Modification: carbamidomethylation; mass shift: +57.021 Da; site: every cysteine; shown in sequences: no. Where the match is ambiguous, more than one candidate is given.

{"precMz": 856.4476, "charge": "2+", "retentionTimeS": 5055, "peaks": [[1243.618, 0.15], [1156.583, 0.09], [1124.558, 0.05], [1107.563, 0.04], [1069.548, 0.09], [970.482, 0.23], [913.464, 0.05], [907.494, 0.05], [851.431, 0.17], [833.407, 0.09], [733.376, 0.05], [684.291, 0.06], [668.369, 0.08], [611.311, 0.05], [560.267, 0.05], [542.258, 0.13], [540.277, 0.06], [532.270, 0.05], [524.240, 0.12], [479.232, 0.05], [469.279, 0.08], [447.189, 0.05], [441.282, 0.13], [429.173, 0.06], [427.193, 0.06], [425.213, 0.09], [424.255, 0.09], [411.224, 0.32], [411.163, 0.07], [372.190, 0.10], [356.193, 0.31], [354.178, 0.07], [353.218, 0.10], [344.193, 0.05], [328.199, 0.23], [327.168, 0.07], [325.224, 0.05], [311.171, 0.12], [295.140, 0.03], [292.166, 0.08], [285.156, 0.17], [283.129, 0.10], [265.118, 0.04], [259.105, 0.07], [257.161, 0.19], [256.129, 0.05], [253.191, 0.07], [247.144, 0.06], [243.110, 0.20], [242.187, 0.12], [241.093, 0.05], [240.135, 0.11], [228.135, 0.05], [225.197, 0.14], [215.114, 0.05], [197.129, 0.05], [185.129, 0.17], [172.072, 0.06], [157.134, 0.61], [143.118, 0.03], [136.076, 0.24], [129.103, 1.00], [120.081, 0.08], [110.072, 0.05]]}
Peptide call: AIGGGLSSVGGGSSTIKYT (prob. 0.99)
Mods: none | Formula: C73H122N20O27 | Share of listed intensity explained: 41% | Backbone bonds with an ion: 8 of 18 | Observed mass: 1710.881 Da | Order not fixed by the main ion series: A1-I2, G10-I16, Y18-T19
Peak annotations:
ion	m/z
imm. Y	136.076
a2+	157.134
int(GGG)	172.072
b2+	185.129
int(IGG)	228.135
int(GGGS)	259.105
y2-H2O+	265.118
y2+	283.129
int(IGGG)	285.156
a5+	328.199
b5+	356.193
y3+	411.224
a6+	441.282
b6+	469.279
y10+	970.482
y11+	1069.548
y12+	1156.583
y13+	1243.618

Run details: The specimen is from Homo sapiens. Conditions of this sample: material: peripheral blood mononuclear cells; treatment: inflammatory stimulation plus dexamethasone; extract: cytoplasmic proteins. Precursor fragmentation: HCD.